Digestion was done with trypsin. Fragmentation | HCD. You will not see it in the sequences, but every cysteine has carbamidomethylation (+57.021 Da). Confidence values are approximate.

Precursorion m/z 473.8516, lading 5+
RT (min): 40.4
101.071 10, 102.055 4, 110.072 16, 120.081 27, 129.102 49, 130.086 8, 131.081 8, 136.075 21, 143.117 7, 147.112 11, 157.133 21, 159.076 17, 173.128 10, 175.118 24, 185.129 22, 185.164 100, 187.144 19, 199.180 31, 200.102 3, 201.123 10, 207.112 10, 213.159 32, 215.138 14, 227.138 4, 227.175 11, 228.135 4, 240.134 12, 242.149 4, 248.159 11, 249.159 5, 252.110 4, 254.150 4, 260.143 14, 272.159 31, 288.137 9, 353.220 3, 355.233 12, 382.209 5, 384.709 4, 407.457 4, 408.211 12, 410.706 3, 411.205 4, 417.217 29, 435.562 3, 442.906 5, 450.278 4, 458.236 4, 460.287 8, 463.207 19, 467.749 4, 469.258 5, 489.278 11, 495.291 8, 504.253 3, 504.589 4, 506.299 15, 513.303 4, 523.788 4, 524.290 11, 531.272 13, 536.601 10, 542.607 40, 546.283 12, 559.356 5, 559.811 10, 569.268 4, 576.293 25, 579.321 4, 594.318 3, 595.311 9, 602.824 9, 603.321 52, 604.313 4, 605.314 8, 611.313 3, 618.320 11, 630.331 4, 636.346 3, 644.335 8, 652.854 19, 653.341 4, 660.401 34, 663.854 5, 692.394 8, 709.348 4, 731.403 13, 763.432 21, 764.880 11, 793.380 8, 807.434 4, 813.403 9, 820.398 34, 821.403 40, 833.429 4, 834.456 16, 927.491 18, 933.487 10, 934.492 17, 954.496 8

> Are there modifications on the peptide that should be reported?
No, none.

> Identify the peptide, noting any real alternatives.
IIQASLNPSDHKLDEKLCQR, very high

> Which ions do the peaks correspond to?
175.118 = y1, 463.207 = y3, 576.293 = y4, 833.429 = y6, 417.217 = y6 2+, 531.272 = y8 2+, 595.311 = y9 2+, 663.854 = y10 2+, 442.906 = y10 3+, 764.880 = y12 2+, 813.403 = y13 2+, 542.607 = y13 3+, 618.320 = y15 3+, 227.175 = b2, 355.233 = b3, 513.303 = b5, 652.854 = b12 2+, 435.562 = b12 3+, 408.211 = y6-H2O 2+, 495.291 = b5-H2O, 644.335 = b12-NH3 2+, 199.180 = a2, 254.150 = int(ASL-H2O), 272.159 = int(ASL), 101.071 = imm. Q, 102.055 = imm. E, 110.072 = imm. H

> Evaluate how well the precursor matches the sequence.
The mass error is -0.2 ppm, as the calculated m/z is 473.8517.

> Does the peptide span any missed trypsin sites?
Cleavage did not occur after K12 and K16; the total is 2.

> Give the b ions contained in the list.
b2, b3, b5 and b12.